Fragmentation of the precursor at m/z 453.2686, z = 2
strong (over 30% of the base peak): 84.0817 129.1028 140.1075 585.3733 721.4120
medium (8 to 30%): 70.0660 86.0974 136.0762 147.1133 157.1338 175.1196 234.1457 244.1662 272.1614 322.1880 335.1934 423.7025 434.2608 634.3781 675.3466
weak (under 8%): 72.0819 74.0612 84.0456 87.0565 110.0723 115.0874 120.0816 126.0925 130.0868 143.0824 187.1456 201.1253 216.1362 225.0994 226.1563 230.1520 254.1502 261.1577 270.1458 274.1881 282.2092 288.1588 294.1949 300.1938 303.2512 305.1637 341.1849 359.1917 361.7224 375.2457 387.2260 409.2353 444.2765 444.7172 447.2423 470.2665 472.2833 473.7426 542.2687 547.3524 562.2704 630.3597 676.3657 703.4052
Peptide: K[+56.0262]SSLVTSK
Est. probability: 80%
Also possible: [+56.0262]-KSSLVTSK [10%]
The site of the modification is ambiguous.
Species: Homo sapiens; Precursor neutral mass: 904.523 Da
Ions assigned (top candidate):
Imm-V 72.0819
Imm-T 74.0612
Imm-K-NH3 84.0817
Imm-L/I 86.0974
y1-H2O 129.1028
y1-NH3 130.0868
y1 147.1133
a1 157.1338
y2-H2O 216.1362
y2 234.1457
a2 244.1662
b2-H2O 254.1502
internal-SSL-H2O 270.1458
b2 272.1614
internal-SSL 288.1588
internal-SLV 300.1938
y3 335.1934
b3-H2O 341.1849
b3 359.1917
internal-SSLV 387.2260
y4 434.2608
b4 472.2833
y5 547.3524
y6 634.3781
y7-H2O 703.4052
y7 721.4120

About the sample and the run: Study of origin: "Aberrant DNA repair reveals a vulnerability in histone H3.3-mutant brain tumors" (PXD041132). The material is from Homo sapiens. Sample conditions: strain: U2OS; material: cells (histone gel bands from total extract). Proteolysis: trypsin. Fragment spectra were generated by HCD and measured on Q Exactive HF.